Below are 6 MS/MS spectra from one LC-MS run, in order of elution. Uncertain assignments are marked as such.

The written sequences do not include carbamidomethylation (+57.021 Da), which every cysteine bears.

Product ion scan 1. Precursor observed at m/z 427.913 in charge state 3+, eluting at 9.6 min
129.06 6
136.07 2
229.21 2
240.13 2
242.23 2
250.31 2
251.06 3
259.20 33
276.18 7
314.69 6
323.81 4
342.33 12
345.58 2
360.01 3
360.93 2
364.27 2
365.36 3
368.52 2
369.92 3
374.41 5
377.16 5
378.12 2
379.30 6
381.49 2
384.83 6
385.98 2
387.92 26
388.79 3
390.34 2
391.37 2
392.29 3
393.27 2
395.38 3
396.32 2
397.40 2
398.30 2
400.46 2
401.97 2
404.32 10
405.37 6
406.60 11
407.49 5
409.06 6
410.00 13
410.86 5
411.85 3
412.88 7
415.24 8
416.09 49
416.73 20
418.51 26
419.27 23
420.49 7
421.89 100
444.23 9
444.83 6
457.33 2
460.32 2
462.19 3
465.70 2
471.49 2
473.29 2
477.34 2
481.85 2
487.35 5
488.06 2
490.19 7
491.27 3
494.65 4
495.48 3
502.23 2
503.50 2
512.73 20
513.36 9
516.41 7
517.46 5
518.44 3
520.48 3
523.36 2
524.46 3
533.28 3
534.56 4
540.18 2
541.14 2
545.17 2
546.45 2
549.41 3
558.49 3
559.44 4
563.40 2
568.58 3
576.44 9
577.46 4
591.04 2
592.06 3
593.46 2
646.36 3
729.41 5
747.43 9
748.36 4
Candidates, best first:
#1 EQHIKELKTR - near certain, 99%
Matched intensity: 35%; Bonds covered: 6 of 9
Assigned peaks: y(6)^3+ or y(4)^2+ 259.20, y(2) 276.18, y(8)^3+ 342.33, y(6)^2+ 387.92, y(3) 404.32, precursor-18^3+ 421.89, y(7)^2+ 444.23, y(8)^2+ 512.73, y(5) 646.36, b(6)-18 747.43, b(6)-18 13C 748.36

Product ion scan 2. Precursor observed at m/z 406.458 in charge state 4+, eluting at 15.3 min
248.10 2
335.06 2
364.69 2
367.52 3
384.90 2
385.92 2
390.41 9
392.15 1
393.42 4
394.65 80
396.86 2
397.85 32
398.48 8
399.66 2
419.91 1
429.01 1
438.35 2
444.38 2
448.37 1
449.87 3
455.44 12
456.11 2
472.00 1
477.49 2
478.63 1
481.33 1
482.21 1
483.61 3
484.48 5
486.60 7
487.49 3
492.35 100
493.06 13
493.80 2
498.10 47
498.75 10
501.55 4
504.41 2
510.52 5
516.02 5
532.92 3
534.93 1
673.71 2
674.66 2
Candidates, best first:
#1 MQNGKVKWFNNEK - near certain, 99%
Matched intensity: 21%; Bonds covered: 5 of 12
Assigned peaks: y(3) 390.41, y(11)^3+ 455.44, b(12)^3+ 493.06, y(12)^3+ 498.10, y(8)^2+ 532.92

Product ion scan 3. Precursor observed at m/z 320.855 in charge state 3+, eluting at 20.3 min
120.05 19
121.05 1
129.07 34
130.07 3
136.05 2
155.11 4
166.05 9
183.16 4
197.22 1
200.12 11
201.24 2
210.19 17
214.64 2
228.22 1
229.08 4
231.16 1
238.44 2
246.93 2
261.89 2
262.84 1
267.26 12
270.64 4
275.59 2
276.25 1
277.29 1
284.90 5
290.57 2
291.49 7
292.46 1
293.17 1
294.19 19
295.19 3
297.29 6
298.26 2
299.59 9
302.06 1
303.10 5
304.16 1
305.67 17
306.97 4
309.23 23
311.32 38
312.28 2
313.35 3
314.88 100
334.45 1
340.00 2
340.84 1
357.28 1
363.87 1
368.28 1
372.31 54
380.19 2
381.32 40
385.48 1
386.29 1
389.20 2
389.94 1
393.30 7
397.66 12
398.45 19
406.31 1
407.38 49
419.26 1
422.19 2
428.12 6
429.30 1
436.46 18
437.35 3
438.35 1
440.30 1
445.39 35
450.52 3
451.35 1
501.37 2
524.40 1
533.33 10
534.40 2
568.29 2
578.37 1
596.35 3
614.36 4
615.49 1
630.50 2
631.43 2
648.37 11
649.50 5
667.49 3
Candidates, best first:
#1 AGGAYLPIAK - toss-up, 40%
#2 KAYFRFK picked at isotope +1 - long shot, 5%
Assigned peaks (top candidate): b(2) 129.07, y(3)^2+ 166.05, y(2)-18 200.12, b(6)^2+ 267.26, precursor-18^3+ 314.88, b(8)^2+ 372.31, y(9)^2+ 445.39, b(6) 533.33, b(6) 13C 534.40

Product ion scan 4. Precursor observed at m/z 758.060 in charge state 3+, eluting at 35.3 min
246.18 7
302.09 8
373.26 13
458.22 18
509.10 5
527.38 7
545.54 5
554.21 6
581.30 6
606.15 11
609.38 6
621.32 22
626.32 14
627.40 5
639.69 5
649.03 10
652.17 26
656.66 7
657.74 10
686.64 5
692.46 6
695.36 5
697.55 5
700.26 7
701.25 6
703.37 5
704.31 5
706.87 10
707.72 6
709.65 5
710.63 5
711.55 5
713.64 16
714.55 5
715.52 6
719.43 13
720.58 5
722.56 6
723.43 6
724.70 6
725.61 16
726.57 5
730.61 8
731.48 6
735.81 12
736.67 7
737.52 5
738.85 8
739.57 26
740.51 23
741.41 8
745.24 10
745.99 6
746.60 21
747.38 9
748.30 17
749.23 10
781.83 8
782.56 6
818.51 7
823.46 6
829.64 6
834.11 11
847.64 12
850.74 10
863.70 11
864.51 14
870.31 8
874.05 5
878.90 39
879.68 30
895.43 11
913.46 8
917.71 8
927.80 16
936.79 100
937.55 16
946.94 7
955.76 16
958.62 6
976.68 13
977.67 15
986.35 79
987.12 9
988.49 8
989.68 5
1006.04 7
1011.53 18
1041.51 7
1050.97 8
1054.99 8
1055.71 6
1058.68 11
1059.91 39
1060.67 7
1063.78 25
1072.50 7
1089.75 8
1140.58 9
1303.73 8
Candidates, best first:
#1 GPFVDGHLMTKIEKLNETDK - near certain, 99%
Matched intensity: 41%; Bonds covered: 15 of 19
Assigned peaks: b(3) 302.09, a(4) 373.26, y(5) 606.15, y(10)^2+ 609.38, b(12)^2+ 649.03, y(17)^3+ 657.74, y(18)^3+ 706.87, b(13)^2+ 713.64, y(6) 719.43, y(6) 13C 720.58, y(12)^2+ 725.61, b(8) 823.46, b(15)^2+ 834.11, y(7) 847.64, y(14)^2+ 850.74, y(15)^2+ 878.90, y(16)^2+ 936.79, b(17)^2+ 955.76, y(8) 976.68, y(17)^2+ 986.35, b(18)^2+ 1006.04, y(18)^2+ 1059.91, b(19)^2+ 1063.78, y(9) 1089.75

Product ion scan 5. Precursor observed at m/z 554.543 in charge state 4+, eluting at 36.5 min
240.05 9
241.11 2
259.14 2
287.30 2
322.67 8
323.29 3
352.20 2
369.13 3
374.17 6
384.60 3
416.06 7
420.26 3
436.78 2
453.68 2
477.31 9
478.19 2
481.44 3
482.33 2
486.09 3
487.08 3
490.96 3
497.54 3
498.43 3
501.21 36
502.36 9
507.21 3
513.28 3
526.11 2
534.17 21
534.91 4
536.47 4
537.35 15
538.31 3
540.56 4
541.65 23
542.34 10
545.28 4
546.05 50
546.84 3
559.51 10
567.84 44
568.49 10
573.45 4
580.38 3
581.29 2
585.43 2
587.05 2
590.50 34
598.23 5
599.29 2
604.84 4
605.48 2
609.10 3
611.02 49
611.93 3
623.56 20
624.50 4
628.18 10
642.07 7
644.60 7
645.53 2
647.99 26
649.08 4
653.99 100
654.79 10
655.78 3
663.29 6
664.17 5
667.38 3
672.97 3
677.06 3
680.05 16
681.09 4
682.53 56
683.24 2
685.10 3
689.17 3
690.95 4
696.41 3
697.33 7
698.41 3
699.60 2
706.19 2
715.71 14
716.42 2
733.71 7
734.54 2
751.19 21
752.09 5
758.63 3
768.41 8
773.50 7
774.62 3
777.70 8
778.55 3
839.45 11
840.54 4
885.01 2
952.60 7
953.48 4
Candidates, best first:
#1 QQEETVAALKNMVEAAKQAR - near certain, 99%
Matched intensity: 44%; Bonds covered: 13 of 19
Assigned peaks: b(2)-17 240.05, y(6)^2+ 322.67, y(3) 374.17, y(14)^3+ 501.21, y(15)^3+ 534.17, y(10)^2+ 559.51, y(16)^3+ 567.84, y(5) 573.45, y(17)^3+ 611.02, y(11)^2+ 623.56, y(18)^3+ 653.99, y(12)^2+ 680.05, y(13)^2+ 715.71, y(14)^2+ 751.19, b(7)-18 768.41, y(7) 773.50, y(7) 13C 774.62, b(8)-18 839.45, b(8)-18 13C 840.54

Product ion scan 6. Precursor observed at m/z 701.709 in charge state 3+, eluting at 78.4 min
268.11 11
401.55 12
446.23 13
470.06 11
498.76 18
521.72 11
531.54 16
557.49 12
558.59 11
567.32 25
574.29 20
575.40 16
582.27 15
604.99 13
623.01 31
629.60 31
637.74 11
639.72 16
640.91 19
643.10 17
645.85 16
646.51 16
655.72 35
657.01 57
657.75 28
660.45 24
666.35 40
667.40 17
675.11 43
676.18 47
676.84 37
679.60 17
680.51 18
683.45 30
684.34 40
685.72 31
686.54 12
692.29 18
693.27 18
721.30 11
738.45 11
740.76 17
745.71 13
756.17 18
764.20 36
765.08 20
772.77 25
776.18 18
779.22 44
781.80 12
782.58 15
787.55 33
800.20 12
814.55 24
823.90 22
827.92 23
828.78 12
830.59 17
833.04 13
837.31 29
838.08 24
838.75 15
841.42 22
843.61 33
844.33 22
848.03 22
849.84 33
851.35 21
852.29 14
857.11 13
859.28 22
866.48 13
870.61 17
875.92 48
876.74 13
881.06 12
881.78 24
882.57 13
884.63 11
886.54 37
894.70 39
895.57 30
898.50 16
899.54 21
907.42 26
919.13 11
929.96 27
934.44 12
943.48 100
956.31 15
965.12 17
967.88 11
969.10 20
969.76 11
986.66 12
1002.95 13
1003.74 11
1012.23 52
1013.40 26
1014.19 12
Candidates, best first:
#1 SMPLFPIGIVMQLTELSAR - near certain, 98%
Matched intensity: 9%; Bonds covered: 4 of 18
Assigned peaks: b(8) 843.61, y(16)^2+ 894.70, y(17)^2+ 943.48, b(18)^2+ 965.12

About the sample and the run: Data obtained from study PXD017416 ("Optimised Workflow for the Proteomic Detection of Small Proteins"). Organism(s): Bacillus subtilis subsp. subtilis str. 168. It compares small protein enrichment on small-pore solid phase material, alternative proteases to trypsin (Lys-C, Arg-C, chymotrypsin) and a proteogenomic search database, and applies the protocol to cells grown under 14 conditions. Conditions of this sample: strain: 168 trp+; material: cells (intracellular proteins); extract: Arg-C digest; method: LTQ Orbitrap Elite, CID. enzyme=trypsin. Fragmented by CID. MS2 resolution: low (0.5 m/z tolerance).